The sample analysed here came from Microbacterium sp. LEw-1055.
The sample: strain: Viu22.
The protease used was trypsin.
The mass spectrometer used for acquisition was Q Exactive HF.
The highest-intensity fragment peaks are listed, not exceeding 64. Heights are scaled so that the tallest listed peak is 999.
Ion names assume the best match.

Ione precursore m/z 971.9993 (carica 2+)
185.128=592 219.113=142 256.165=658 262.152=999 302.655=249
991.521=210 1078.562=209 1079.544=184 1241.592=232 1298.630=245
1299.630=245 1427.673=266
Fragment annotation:
y(2) +SR	262.152
y(9)	991.521
y(10) +S	1078.562
y(11) +Y	1241.592
y(12) +G	1298.630
y(13) +E	1427.673
b(2) +AL	185.128
b(3) +A	256.165
internal AF	219.113
y(12) 13C	1299.630
Match: ALAFLEGYSGPTFVIDSR (fairly high)
Modified residues: none
Chemical formula: C90H135N21O27
Monoisotopic mass: 1941.9836 Da
Share of listed intensity explained: 90%
Bond coverage: 8 of 17